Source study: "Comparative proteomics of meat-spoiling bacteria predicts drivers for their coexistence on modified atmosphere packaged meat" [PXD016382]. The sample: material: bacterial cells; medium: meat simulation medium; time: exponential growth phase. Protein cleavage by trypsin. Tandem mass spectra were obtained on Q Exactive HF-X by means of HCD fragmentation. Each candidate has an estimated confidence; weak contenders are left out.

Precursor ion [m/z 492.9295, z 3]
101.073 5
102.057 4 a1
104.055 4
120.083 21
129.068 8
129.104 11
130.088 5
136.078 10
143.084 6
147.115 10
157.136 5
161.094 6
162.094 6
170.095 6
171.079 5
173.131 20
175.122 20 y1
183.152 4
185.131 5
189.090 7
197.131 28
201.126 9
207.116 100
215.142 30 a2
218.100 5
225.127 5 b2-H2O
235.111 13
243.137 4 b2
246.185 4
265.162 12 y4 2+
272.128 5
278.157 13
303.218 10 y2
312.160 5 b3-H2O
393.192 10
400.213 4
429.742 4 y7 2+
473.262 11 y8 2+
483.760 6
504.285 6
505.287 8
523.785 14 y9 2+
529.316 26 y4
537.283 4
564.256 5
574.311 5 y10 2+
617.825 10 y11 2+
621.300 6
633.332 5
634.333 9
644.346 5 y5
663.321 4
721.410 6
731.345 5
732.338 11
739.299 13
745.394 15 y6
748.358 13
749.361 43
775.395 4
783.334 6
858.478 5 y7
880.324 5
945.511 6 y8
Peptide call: EISTTSLTDPEKR, probability 99%
Modified residues: none
Calculated monoisotopic mass: 1475.7468 Da
Precursor error: +13.5 ppm
Taxon: Carnobacterium maltaromaticum
Order not fixed by the main ion series: E1-I2, P10-E11